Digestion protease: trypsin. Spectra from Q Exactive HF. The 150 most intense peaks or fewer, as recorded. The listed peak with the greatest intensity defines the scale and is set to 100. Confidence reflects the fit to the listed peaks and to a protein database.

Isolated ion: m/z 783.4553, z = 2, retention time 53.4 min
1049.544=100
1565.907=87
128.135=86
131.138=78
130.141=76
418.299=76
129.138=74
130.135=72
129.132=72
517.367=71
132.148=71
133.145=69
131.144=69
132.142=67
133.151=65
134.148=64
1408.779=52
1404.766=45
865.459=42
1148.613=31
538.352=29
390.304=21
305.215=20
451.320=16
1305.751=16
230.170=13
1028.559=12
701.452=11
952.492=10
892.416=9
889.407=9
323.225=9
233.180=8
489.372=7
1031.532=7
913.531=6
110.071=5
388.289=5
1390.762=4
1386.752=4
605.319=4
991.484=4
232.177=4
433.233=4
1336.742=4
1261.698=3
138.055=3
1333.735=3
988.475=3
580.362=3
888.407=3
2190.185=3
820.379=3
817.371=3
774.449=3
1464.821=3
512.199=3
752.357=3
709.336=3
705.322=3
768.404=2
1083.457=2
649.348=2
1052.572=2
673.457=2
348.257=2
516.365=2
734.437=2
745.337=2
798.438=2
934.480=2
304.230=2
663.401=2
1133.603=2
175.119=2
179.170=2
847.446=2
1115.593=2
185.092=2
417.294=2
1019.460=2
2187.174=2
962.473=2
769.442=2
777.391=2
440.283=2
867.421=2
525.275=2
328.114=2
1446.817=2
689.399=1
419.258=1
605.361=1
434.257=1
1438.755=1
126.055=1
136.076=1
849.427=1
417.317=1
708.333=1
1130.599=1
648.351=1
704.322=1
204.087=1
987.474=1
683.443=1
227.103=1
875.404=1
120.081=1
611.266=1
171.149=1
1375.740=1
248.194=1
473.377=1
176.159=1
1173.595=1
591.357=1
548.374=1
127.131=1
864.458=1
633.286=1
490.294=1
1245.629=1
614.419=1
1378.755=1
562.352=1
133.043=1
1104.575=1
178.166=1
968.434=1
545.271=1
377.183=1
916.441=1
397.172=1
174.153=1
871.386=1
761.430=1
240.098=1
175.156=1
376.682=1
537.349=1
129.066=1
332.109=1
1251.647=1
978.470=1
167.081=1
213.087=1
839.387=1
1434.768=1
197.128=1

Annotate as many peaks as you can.
y7 (1049.544), p (1565.907), reporter ion (128.135), reporter ion (131.138), reporter ion (130.141), b1 (418.299), reporter ion (129.138), reporter ion (130.135), reporter ion (129.132), b2 (517.367), reporter ion (132.148), reporter ion (133.145), reporter ion (131.144), reporter ion (132.142), reporter ion (133.151), reporter ion (134.148), y5 (865.459), y8 (1148.613), y2 (538.352), a1 (390.304), intact tag (305.215), y1 (451.320), b7 (1028.559), b4 (701.452), y6 (952.492), a2 (489.372), y7-H2O (1031.532), b6 (913.531), y5^2 (433.233), p-H2O^2 (774.449), internal PSPDD (512.199), y4 (768.404), a4 (673.457), y6-H2O (934.480), y5-H2O (847.446), b8 (1115.593), internal PS (185.092), y7^2 (525.275), internal PDD (328.114), y8-H2O (1130.599), b4-H2O (683.443), reporter ion (127.131), b3 (614.419), internal PSPD (397.172), internal PS-H2O (167.081), internal PD (213.087), internal VP (197.128)

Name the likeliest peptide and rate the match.
[+304.2071]-IVPSPDDSK[+304.2071]
How sure: 0.99